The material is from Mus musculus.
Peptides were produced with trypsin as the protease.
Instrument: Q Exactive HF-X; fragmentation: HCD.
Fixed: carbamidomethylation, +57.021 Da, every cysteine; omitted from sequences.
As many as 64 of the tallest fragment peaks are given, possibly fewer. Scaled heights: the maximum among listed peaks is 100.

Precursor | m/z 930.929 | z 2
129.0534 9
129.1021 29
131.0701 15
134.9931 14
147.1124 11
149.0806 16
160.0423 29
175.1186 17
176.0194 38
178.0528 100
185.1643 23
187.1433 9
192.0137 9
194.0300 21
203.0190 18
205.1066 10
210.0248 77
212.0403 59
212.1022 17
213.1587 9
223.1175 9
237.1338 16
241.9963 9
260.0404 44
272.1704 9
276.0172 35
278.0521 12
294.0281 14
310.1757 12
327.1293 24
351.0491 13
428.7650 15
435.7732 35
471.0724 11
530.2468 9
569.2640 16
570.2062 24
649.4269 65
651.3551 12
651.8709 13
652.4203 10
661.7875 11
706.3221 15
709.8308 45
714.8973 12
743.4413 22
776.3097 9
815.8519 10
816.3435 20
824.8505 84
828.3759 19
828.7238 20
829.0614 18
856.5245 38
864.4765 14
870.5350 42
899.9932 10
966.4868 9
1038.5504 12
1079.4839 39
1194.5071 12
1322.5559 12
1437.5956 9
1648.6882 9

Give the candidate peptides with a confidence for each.
1) LVPNDGADFPEHSSYGR	99%

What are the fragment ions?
{"y15^2": 824.8505, "y9": 1079.4839, "PND internal": 327.1293, "a2": 185.1643, "y1": 175.1186, "y5": 569.2640, "y6": 706.3221, "y12": 1322.5559, "y10": 1194.5071, "y12^2": 661.7875, "y15": 1648.6882, "b2": 213.1587, "y13": 1437.5956}

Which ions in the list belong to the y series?
y1, y5, y6, y9, y10, y12, y13 and y15.

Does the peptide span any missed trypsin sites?
The peptide contains none.

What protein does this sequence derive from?
5-azacytidine-induced protein 2 (Azi2, Q9QYP6), residues 338 to 354.

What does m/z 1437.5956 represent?
The peak at m/z 1437.5956 belongs to y13, i.e. the last 13 residues (DGADFPEHSSYGR), charge 1+.